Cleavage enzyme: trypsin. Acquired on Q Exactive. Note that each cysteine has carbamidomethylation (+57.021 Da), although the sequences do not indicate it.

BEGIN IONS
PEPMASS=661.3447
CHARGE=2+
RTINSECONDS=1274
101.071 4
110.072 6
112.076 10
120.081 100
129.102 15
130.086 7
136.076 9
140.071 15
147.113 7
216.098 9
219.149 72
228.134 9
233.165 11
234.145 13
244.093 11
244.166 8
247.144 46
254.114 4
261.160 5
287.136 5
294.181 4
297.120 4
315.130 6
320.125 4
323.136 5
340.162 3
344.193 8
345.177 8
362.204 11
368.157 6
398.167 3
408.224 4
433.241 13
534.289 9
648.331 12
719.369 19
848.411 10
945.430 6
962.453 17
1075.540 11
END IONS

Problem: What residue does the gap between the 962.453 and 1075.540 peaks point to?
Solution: Observed 113.087, residue mass 113.084, matched to leucine or isoleucine (L/I).

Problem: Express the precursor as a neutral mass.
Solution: 1320.675 Da, where the mass equals 2 times (m/z − 1.00728).

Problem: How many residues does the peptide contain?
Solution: It has 12 residues.

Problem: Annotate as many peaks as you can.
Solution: 101.071 (immonium Q); 120.081 (immonium F); 129.102 (y1-H2O); 130.086 (y1-NH3); 147.113 (y1); 216.098 (internal NT); 219.149 (a2); 228.134 (internal LN); 233.165 (internal FL-CO); 234.145 (y2); 244.093 (internal NE); 247.144 (b2); 261.160 (internal FL); 287.136 (internal ANT); 297.120 (internal NEA-H2O); 315.130 (internal NEA); 344.193 (y3-H2O); 345.177 (y3-NH3); 362.204 (y3); 433.241 (y4); 534.289 (y5); 648.331 (y6); 719.369 (y7); 848.411 (y8); 945.430 (y9-NH3); 962.453 (y9); 1075.540 (y10)

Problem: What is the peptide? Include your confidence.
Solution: VFLNEANTAQSK 0.99

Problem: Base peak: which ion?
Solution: The identity of the m/z 120.081 peak is immonium F: the immonium ion of phenylalanine.